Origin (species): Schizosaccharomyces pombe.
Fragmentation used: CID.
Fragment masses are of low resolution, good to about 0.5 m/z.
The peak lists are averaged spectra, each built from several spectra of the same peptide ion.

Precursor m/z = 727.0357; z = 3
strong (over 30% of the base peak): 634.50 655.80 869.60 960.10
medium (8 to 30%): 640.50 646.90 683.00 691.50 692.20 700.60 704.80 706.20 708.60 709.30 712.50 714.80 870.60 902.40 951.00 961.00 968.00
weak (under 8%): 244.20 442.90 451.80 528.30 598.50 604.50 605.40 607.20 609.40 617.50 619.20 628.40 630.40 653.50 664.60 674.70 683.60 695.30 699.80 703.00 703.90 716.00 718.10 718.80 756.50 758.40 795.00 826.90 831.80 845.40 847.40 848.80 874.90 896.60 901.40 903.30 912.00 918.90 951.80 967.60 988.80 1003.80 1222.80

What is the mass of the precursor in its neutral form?
Taking the proton mass 1.00728 off the m/z and then multiplying by 3 gives 2178.085 Da.

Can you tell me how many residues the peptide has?
19 residues.

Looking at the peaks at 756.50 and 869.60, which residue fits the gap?
Peak-to-peak difference 113.10; matches leucine or isoleucine (L/I), residue mass 113.08.

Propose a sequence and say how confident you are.
FLPGLDILPPTIGSC[Carbamidomethyl]EFM[Oxidation]R
Certainty: 99%

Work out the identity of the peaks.
m/z 758.40: y5
m/z 845.40: y6
m/z 902.40: y7
m/z 655.80: y11²⁺
m/z 712.50: y12²⁺
m/z 960.10: y17²⁺
m/z 528.30: b5
m/z 756.50: b7
m/z 869.60: b8
m/z 646.90: y11-H2O²⁺
m/z 951.00: y17-H2O²⁺
m/z 870.60: b8+i
m/z 903.30: y7+i

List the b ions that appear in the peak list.
b5, b7 and b8.

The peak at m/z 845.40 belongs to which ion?
Peak at m/z 845.40, assigned y6: the last 6 residues (SCEFMR), charge 1+.

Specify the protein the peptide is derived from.
NifU-like protein C1709.19c (SPBC1709.19c, Q9UUB8), residues 58 to 76.